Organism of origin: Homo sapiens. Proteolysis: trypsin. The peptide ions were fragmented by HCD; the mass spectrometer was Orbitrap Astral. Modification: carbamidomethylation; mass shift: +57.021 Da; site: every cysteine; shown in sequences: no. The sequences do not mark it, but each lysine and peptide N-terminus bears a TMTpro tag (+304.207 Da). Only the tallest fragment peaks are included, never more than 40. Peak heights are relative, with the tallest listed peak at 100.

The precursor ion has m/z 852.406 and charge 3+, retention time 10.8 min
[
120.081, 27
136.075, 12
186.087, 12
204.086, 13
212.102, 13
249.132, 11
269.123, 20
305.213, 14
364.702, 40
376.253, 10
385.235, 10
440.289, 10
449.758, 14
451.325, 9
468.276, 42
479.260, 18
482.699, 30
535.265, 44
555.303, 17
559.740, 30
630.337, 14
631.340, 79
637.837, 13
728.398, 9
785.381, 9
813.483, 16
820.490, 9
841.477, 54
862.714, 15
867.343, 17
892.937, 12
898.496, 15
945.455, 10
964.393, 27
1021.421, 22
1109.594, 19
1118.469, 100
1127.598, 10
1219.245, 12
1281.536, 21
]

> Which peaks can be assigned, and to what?
imm F	120.081
imm Y	136.075
internal GQ	186.087
internal GPG	212.102
intact tag	305.213
a1+	440.289
b1+	468.276
y8++	482.699
y4+	535.265
y10++	559.740
b2+	631.340
b3+	728.398
a4+	813.483
b4+	841.477
y7+	867.343
b5+	898.496
y8+	964.393
y9+	1021.421
b7-H2O+	1109.594
y10+	1118.469
b7+	1127.598
y11+	1281.536

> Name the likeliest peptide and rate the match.
YYPLGQTFYPGPGCDSLCR (firm, 99%)

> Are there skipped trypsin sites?
No, none.

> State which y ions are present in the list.
y4, y7, y8, y9, y10 and y11.

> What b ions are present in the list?
b1, b2, b3, b4, b5 and b7.

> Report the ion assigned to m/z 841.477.
The ion at m/z 841.477 is b4+, corresponding to the first 4 residues (YYPL), charge 1+.